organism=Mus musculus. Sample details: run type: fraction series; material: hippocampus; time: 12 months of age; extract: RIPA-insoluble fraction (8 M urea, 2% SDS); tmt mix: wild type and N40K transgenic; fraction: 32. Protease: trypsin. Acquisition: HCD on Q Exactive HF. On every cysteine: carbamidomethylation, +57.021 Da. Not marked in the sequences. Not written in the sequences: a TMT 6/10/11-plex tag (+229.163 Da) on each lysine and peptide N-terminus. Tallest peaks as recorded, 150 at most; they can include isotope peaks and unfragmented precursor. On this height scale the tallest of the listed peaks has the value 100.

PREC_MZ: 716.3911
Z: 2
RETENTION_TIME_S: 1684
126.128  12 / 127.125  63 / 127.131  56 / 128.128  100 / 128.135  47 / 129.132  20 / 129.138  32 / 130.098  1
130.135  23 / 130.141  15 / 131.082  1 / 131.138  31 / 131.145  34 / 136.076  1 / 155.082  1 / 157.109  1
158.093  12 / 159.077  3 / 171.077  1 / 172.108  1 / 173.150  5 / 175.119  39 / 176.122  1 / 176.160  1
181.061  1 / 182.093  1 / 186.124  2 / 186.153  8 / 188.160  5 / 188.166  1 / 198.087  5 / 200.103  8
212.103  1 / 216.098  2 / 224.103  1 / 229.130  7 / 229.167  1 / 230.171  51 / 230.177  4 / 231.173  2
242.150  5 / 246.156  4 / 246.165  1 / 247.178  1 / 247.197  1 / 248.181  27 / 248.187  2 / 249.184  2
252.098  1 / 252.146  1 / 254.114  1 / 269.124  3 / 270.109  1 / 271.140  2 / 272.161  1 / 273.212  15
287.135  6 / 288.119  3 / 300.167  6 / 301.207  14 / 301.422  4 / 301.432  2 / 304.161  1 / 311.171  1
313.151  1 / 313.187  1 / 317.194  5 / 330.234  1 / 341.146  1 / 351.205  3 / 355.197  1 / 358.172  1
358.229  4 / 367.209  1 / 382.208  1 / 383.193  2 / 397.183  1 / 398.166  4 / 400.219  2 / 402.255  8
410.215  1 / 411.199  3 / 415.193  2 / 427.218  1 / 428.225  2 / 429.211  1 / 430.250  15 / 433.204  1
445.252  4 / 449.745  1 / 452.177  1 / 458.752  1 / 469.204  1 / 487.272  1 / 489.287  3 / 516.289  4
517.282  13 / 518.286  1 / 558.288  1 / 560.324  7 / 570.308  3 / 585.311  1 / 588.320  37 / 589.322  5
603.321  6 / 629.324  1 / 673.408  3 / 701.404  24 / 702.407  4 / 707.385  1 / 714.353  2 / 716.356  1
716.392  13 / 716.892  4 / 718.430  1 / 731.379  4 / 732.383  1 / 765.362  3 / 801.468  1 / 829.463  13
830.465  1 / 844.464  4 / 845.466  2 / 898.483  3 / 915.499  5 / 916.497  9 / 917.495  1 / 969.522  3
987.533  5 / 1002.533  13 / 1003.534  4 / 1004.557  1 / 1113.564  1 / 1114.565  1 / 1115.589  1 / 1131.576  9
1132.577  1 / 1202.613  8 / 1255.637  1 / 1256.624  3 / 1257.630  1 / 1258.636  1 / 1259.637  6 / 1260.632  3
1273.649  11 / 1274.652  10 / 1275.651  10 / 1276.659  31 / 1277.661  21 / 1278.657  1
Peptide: AESALQSAQAAR
P(correct): 0.99
Alternatives: nothing close
Modified residues: only the fixed ones | Theoretical neutral mass: 1430.7680 Da | Error: -0.3 ppm | Explained intensity: 80% | Bonds covered: 11 of 11 | Organism: Mus musculus | Observed mass: 1430.768 Da
Peaks accounted for: 126.128 tag reporter, 127.125 tag reporter, 127.131 tag reporter, 128.128 tag reporter, 128.135 tag reporter, 129.132 tag reporter, 129.138 tag reporter, 130.135 tag reporter, 130.141 tag reporter, 131.082 SA-CO internal, 131.138 tag reporter, 131.145 tag reporter, 157.109 y1-H2O+, 158.093 y1-NH3+, 159.077 SA internal, 172.108 AQ-CO internal, 175.119 y1+, 176.122 y1+ isotope, 198.087 QS-H2O internal, 200.103 AQ internal, 216.098 QS internal, 229.130 y2-NH3+, 230.171 tag ion, 231.173 tag ion isotope, 242.150 LQ internal, 246.156 y2+, 269.124 QSA-H2O internal, 270.109 ESA-H2O internal, 271.140 AQA internal, 272.161 SAL internal, 273.212 a1+, 287.135 QSA internal, 288.119 ESA internal, 300.167 y3-NH3+, 301.207 b1+, 313.187 ALQ internal, 317.194 y3+, 358.172 SAQA internal, 400.219 SALQ internal, 402.255 a2+, 415.193 QSAQ internal, 428.225 y4-NH3+, 430.250 b2+, 445.252 y4+, 449.745 y9-NH3++, 489.287 a3+, 516.289 y5+, 517.282 b3+, 518.286 b3+ isotope, 560.324 a4+, 570.308 b4-H2O+, 585.311 y6-H2O+, 588.320 b4+, 589.322 b4+ isotope, 603.321 y6+, 673.408 a5+, 701.404 b5+, 702.407 b5+ isotope, 707.385 prec-H2O++, 714.353 y7-NH3+, 716.392 prec++, 716.892 prec++ isotope, 731.379 y7+, 732.383 y7+ isotope, 801.468 a6+, 829.463 b6+, 830.465 b6+ isotope, 844.464 y8+, 845.466 y8+ isotope, 898.483 b7-H2O+, 915.499 y9+, 916.497 b7+, 917.495 b7+ isotope, 969.522 b8-H2O+, 987.533 b8+, 1002.533 y10+, 1003.534 y10+ isotope, 1113.564 y11-H2O+, 1114.565 y11-H2O+ isotope, 1115.589 b9+, 1131.576 y11+, 1132.577 y11+ isotope